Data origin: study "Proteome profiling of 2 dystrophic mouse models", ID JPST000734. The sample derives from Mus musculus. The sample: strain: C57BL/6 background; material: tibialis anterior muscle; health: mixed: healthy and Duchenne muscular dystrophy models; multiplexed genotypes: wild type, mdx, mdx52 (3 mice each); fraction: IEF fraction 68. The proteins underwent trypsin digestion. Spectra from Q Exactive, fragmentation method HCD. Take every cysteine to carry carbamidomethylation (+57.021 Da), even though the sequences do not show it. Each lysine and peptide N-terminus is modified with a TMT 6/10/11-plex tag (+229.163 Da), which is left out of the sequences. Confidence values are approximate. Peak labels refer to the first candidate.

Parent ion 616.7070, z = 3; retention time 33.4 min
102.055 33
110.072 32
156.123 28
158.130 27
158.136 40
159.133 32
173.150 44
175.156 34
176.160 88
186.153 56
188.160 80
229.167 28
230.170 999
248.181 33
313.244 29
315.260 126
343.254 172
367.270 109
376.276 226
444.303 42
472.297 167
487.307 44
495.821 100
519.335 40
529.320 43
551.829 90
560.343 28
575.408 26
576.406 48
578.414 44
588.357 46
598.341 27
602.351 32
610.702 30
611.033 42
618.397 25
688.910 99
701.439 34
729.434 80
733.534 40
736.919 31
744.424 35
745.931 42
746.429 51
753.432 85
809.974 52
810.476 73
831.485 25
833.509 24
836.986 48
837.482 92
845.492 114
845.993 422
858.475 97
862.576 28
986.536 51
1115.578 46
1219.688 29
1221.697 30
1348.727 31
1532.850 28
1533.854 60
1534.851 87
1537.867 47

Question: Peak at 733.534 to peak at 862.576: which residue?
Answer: The gap equals 129.042 and corresponds to glutamate (E), which has a residue mass of 129.043.

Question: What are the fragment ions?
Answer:
mz,ion
230.170,whole tag
376.276,y1
343.254,b1
472.297,b2
315.260,a1
367.270,y2 2+
495.821,y4 2+
688.910,y8 2+
858.475,b6
551.829,y5-NH3 2+
753.432,y9 2+
729.434,b5
986.536,b7
1115.578,b8
487.307,y4-NH3 2+
529.320,b3
444.303,a2
611.033,parent-NH3 3+
733.534,y2
744.424,y9-H2O 2+
701.439,a5
102.055,immonium E
736.919,b9 2+
610.702,parent-H2O 3+
862.576,y3
560.343,y5 2+
598.341,b4-H2O

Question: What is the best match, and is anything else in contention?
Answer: LEGSLEQEKK
Estimated confidence: 99%

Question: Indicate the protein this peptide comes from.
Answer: Myosin-2 (Myh2, G3UW82), residues 1041 to 1050 (other genes whose proteins hold it: 6).

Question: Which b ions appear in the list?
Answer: b1, b2, b3, b5, b6, b7, b8 and b9.

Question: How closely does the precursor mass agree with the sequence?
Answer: The m/z calculates to 616.7064, so the error is +1.0 ppm.

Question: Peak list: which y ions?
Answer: y1, y2, y3, y4, y5, y8 and y9.